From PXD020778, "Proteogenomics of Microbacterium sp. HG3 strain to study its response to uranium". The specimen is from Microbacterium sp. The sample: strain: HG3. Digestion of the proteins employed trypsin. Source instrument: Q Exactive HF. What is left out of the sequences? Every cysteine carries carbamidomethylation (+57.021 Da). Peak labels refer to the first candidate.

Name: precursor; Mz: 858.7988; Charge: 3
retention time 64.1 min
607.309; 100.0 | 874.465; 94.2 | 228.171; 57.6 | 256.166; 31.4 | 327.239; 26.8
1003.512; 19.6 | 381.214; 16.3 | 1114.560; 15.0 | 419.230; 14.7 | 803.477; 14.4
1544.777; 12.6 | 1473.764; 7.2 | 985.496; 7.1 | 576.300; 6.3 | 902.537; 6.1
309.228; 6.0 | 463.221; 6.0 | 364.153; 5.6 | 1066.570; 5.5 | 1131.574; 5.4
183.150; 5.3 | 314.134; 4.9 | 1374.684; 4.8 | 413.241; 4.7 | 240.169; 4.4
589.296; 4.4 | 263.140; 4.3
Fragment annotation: 381.214 [y3 +SFK], 607.309 [y5 +PE], 874.465 [y8 +PGI], 1003.512 [y9 +E], 1131.574 [y10 +Q], 1544.777 [y14], 228.171 [b2 +VK], 327.239 [b3 +V], 803.477 [b7], 902.537 [b8 +V], 589.296 [y5-H2O], 985.496 [y9-H2O], 1114.560 [y10-NH3], 309.228 [b3-H2O], 263.140 [int VY], 314.134 [int PES], 364.153 [int YEA], 413.241 [int EAIV], 463.221 [int VYEA]
Interpretation: VKVYEAIVKGENIQEPGIPESFK
Reliability: 90%
Molecular formula: C118H188N28O36; Share of listed intensity explained: 84%; Precursor neutral mass: 2573.375 Da; Residues the ladder does not order: V1-K2, Y4-I7, G10-I13, P16-I18, P19-E20, S21-K23